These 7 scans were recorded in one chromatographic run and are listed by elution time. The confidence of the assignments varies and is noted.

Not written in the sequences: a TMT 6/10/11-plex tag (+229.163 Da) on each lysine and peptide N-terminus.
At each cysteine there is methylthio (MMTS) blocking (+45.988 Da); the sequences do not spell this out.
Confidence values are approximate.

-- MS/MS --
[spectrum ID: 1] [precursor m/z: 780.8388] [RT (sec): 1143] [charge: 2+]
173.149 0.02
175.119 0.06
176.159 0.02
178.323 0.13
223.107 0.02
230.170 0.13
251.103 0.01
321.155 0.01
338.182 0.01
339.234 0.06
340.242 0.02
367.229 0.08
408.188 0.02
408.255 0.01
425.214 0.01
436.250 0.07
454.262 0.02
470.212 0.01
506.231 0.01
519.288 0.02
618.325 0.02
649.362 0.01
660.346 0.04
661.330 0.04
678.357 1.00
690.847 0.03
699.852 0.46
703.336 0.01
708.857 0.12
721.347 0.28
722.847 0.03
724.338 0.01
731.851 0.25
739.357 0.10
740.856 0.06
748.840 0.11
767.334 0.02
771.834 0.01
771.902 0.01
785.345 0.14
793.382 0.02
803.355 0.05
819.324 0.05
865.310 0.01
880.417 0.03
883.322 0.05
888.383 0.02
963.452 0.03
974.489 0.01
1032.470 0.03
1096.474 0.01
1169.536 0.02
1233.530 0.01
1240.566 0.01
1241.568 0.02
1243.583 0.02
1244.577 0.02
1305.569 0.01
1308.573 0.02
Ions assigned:
| m/z | ion |
|---|---|
| 175.119 | y1 +R |
| 338.182 | y2 +Y |
| 425.214 | y3 +S |
| 678.357 | y6 +PGV |
| 793.382 | y7 +D |
| 880.417 | y8 +S |
| 367.229 | b1 +H |
| 883.322 | b5 |
| 321.155 | y2-NH3 |
| 408.188 | y3-NH3 |
| 660.346 | y6-H2O |
| 661.330 | y6-NH3 |
| 963.452 | y9-CH4SO |
| 1096.474 | y10-H3PO4 |
| 436.250 | b2-H3PO4 |
| 785.345 | b5-H3PO4 |
| 819.324 | b5-CH4SO |
| 865.310 | b5-H2O |
| 470.212 | b7-H3PO4²⁺ |
| 339.234 | a1 |
| 506.231 | a2 |
| 731.851 | precursor-H3PO4²⁺ |
| 748.840 | precursor-CH4SO²⁺ |
| 771.834 | precursor-H2O²⁺ |
| 223.107 | internal SY-CO |
| 251.103 | internal SY |
| 230.170 | cleaved tag |
Call: HS(ph)M(ox)SDPGVSYR
Reliability: probable, 85%
Not ruled out: HSM(ox)S(ph)DPGVSYR, outside chance, 15%
Too few site-determining ions to place the modification firmly.
Precursor mass error: -0.8 ppm; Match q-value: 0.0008; Specificity: one end was not made by the enzyme

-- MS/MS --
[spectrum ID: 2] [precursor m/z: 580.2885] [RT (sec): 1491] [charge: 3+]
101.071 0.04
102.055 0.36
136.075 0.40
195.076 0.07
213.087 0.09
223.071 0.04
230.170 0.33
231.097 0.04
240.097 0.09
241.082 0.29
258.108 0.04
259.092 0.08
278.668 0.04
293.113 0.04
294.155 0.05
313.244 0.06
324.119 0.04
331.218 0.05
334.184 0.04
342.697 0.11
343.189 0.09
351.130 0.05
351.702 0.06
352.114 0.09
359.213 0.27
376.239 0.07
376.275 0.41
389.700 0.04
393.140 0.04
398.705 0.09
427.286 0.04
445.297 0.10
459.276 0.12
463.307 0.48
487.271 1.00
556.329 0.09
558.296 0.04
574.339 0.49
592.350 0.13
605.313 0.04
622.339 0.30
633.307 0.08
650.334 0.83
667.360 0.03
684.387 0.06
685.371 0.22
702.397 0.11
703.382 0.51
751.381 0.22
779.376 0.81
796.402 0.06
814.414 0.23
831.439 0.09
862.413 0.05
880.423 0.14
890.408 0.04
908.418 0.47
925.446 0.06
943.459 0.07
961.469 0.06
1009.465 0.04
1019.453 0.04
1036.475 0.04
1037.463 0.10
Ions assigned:
| m/z | ion |
|---|---|
| 376.275 | y1 +K |
| 463.307 | y2 +S |
| 574.339 | y3 +E(-h2o) |
| 702.397 | y4 +Q |
| 351.702 | y4²⁺ |
| 831.439 | y5 +E |
| 359.213 | b1 +E |
| 487.271 | b2 +Q |
| 650.334 | b3 +Y |
| 779.376 | b4 +E |
| 908.418 | b5 +E |
| 1037.463 | b6 +E |
| 445.297 | y2-H2O |
| 556.329 | y3-H2O |
| 278.668 | y3-H2O²⁺ |
| 684.387 | y4-H2O |
| 685.371 | y4-NH3 |
| 342.697 | y4-H2O²⁺ |
| 343.189 | y4-NH3²⁺ |
| 814.414 | y5-NH3 |
| 943.459 | y6-NH3 |
| 633.307 | b3-NH3 |
| 890.408 | b5-H2O |
| 1019.453 | b6-H2O |
| 331.218 | a1 |
| 459.276 | a2 |
| 622.339 | a3 |
| 751.381 | a4 |
| 880.423 | a5 |
| 1009.465 | a6 |
| 231.097 | internal EE-CO |
| 240.097 | internal QE(-h2o) |
| 241.082 | internal EE-H2O |
| 258.108 | internal EQ |
| 259.092 | internal EE |
| 293.113 | internal YE |
| 101.071 | imm Q |
| 102.055 | imm E |
| 136.075 | imm Y |
| 230.170 | cleaved tag |
Call: EQYEEEQE(-h2o)SK
Reliability: favoured, 70%
Not ruled out: EQYEEEQES(-h2o)K, outside chance, 20%
Too few site-determining ions to place the modification firmly.

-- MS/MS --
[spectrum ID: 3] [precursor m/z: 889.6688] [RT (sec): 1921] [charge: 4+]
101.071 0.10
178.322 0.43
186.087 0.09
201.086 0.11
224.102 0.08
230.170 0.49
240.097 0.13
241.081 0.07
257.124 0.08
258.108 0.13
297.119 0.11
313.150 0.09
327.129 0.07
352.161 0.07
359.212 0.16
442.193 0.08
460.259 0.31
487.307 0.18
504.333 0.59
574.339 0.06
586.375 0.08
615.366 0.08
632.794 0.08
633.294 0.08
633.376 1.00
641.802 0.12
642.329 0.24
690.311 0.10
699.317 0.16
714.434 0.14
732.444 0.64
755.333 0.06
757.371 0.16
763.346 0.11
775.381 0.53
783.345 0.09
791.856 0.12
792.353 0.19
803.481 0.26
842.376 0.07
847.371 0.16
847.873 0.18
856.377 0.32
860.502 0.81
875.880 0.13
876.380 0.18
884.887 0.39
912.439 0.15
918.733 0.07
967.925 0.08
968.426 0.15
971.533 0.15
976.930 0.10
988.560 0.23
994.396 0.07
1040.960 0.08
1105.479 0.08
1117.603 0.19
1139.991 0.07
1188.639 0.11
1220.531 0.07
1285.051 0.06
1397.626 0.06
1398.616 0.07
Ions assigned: none
Call: no peptide assigned

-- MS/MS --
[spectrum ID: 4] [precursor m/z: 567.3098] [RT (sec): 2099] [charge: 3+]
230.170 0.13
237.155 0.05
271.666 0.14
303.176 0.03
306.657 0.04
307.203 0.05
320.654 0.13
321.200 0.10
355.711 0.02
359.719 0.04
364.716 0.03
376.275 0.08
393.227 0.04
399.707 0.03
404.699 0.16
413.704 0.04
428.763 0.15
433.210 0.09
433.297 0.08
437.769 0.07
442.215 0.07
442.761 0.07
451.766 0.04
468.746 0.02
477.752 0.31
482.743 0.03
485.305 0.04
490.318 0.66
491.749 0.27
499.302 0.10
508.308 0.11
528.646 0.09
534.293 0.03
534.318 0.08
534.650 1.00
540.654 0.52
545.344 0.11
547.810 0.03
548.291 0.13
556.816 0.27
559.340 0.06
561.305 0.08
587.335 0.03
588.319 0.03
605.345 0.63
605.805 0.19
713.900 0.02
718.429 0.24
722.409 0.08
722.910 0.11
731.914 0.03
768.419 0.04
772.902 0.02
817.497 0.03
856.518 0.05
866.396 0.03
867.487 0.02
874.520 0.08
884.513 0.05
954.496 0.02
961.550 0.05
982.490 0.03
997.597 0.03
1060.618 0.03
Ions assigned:
| m/z | ion |
|---|---|
| 376.275 | y1 +K |
| 433.297 | y2 +G |
| 490.318 | y3 +G |
| 605.345 | y4 +N(deam) |
| 303.176 | y4²⁺ |
| 718.429 | y5 +L |
| 359.719 | y5²⁺ |
| 817.497 | y6 +V |
| 874.520 | y7 +G |
| 961.550 | y8 +S |
| 1060.618 | y9 +V |
| 237.155 | b2²⁺ +SR |
| 320.654 | b3²⁺ +S(ph) |
| 413.704 | b5²⁺ +VS |
| 442.215 | b6²⁺ +G |
| 982.490 | b7 +V |
| 491.749 | b7²⁺ |
| 548.291 | b8²⁺ +L |
| 605.805 | b9²⁺ +N(deam) |
| 587.335 | y4-H2O |
| 588.319 | y4-NH3 |
| 271.666 | b3-H3PO4²⁺ |
| 321.200 | b4-H3PO4²⁺ |
| 364.716 | b5-H3PO4²⁺ |
| 404.699 | b5-H2O²⁺ |
| 866.396 | b6-NH3 |
| 393.227 | b6-H3PO4²⁺ |
| 433.210 | b6-H2O²⁺ |
| 884.513 | b7-H3PO4 |
| 442.761 | b7-H3PO4²⁺ |
| 482.743 | b7-H2O²⁺ |
| 997.597 | b8-H3PO4 |
| 499.302 | b8-H3PO4²⁺ |
| 556.816 | b9-H3PO4²⁺ |
| 954.496 | a7 |
| 534.650 | precursor-H3PO4³⁺ |
| 561.305 | precursor-H2O³⁺ |
| 230.170 | cleaved tag |
Call: SRS(ph)VSGVLN(deam)GGK
Reliability: probable, 90%
Precursor mass error: +0.2 ppm

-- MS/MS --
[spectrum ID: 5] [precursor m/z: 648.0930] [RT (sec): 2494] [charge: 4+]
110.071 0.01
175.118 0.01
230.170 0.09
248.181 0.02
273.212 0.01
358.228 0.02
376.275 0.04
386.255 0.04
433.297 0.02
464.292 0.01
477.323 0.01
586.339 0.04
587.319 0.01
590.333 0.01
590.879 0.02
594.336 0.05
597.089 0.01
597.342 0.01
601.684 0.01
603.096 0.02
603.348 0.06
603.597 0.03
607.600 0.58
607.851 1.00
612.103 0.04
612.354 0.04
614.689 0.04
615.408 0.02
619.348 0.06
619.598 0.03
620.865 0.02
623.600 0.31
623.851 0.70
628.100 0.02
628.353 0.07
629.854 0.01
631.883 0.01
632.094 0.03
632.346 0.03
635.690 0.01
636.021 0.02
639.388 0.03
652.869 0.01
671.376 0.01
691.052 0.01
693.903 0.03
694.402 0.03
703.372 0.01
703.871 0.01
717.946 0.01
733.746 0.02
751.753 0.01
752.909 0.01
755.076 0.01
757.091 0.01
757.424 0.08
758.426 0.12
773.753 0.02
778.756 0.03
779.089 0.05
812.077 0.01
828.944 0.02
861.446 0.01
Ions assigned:
| m/z | ion |
|---|---|
| 376.275 | y1 +K |
| 433.297 | y2 +G |
| 358.228 | b1 +Q |
| 586.339 | b3 +LD |
| 594.336 | b6²⁺ +EKD |
| 629.854 | b7²⁺ +A |
| 703.372 | b8²⁺ +M(ox) |
| 752.909 | b9²⁺ +V |
| 386.255 | y5-H3PO4²⁺ |
| 230.170 | cleaved tag |
| 703.871 | b8²⁺+i |
Call: QLDEKDAM(ox)VSQLS(ph)RGK via the M+1 peak
Reliability: uncertain, 50%
Not ruled out: QLDEKDAM(ox)VS(ph)Q(deam)LSRGK, outside chance, 10%; QLDEKDAM(ox)VS(ph)QLSRGK via the M+1 peak, outside chance, 5%

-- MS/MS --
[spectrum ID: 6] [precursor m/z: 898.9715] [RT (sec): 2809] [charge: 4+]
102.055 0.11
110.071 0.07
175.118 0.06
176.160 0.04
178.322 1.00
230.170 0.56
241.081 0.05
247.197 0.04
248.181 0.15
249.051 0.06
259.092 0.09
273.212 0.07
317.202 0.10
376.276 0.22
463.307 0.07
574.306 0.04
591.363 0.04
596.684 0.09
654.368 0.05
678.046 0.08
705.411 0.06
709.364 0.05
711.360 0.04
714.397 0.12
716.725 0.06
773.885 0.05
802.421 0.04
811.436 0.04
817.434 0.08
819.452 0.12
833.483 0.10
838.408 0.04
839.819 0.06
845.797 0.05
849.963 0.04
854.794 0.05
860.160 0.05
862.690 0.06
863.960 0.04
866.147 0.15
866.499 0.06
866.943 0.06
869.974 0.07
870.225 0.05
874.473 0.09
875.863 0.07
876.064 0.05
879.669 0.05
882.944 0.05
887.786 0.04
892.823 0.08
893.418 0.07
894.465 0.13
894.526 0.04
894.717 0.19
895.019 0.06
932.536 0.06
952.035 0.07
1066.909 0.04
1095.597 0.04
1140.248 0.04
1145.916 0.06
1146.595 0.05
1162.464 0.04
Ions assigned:
| m/z | ion |
|---|---|
| 376.276 | y1 +K |
| 463.307 | y2 +S |
| 591.363 | y3 +Q |
| 705.411 | y4 +N |
| 819.452 | y5 +N |
| 932.536 | y6 +I |
| 317.202 | b1 +S |
| 714.397 | b5 |
| 952.035 | b14²⁺ |
| 802.421 | y5-NH3 |
| 894.465 | precursor-NH3⁴⁺ |
| 102.055 | imm E |
| 230.170 | cleaved tag |
| 894.717 | precursor-NH3⁴⁺+i |
Call: SPTQAPPPPARKESFDS(ph)QSLINNQSK via the M+1 peak
Reliability: uncertain, 40%
Not ruled out: SPTQAPPPPARKESFDSQS(ph)LINNQSK via the M+1 peak, outside chance, 30%; SPTQAPPPPARKES(ph)FDSQSLINNQSK via the M+1 peak, outside chance, 15%
Too few site-determining ions to place the modification firmly.

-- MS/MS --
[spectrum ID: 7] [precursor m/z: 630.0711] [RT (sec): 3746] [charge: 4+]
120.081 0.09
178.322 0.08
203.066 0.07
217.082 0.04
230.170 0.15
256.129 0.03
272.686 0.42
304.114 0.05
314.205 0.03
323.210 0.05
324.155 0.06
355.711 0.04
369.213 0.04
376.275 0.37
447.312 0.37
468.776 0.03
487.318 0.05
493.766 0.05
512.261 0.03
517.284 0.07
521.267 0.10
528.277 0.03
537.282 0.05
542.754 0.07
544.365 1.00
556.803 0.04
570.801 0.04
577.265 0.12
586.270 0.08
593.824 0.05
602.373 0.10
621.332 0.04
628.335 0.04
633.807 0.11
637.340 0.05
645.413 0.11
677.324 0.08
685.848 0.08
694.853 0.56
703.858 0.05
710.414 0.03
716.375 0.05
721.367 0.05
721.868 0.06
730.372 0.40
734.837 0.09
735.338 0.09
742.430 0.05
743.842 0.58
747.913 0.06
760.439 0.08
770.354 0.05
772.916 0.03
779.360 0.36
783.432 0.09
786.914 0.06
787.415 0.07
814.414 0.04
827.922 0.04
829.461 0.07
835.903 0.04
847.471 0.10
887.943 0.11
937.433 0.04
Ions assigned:
| m/z | ion |
|---|---|
| 376.275 | y1 +K |
| 447.312 | y2 +A |
| 544.365 | y3 +P |
| 272.686 | y3²⁺ |
| 645.413 | y4 +T |
| 323.210 | y4²⁺ |
| 760.439 | y5 +D |
| 847.471 | y6 +S |
| 542.754 | b7²⁺ |
| 586.270 | b8²⁺ +S |
| 743.842 | b11²⁺ +LSD |
| 779.360 | b12²⁺ +A |
| 835.903 | b13²⁺ +L |
| 314.205 | y4-H2O²⁺ |
| 742.430 | y5-H2O |
| 829.461 | y6-H2O |
| 324.155 | b3-NH3²⁺ |
| 710.414 | b5-H3PO4 |
| 355.711 | b5-H3PO4²⁺ |
| 493.766 | b7-H3PO4²⁺ |
| 537.282 | b8-H3PO4²⁺ |
| 577.265 | b8-H2O²⁺ |
| 593.824 | b9-H3PO4²⁺ |
| 633.807 | b9-H2O²⁺ |
| 637.340 | b10-H3PO4²⁺ |
| 677.324 | b10-H2O²⁺ |
| 694.853 | b11-H3PO4²⁺ |
| 734.837 | b11-H2O²⁺ |
| 730.372 | b12-H3PO4²⁺ |
| 770.354 | b12-H2O²⁺ |
| 786.914 | b13-H3PO4²⁺ |
| 887.943 | b15-H3PO4²⁺ |
| 203.066 | internal SD |
| 217.082 | internal Q(deam)S |
| 304.114 | internal SDT |
| 120.081 | imm F |
| 230.170 | cleaved tag |
| 735.338 | b11-H2O²⁺+i |
| 787.415 | b13-H3PO4²⁺+i |
Call: T(ph)RPGSFQ(deam)SLSDALSDTPAK
Reliability: probable, 90%
Precursor mass error: -0.5 ppm

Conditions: Species: Mus musculus. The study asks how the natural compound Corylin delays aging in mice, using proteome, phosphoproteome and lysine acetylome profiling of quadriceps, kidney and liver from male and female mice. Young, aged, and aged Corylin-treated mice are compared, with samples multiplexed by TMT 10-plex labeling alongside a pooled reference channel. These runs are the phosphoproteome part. Tissue proteins extracted, trypsin digested, TMT 10-plex labeled and pooled; acetyl-lysine immunoaffinity enrichment, then TiO2 phosphopeptide enrichment of flow-through; 2D nanoLC-MS/MS on Dionex UltiMate 3000 with Orbitrap Fusion Lumos, MS2 quantification. Experimental condition: strain: C57BL/6J; material: quadriceps muscle; extract: TiO2 phosphopeptide enrichment (acetyl-lysine flow-through); sex: female; mixed groups: young, aged, aged + Corylin, pooled reference. Protein cleavage by trypsin. MS used: Orbitrap Fusion Lumos.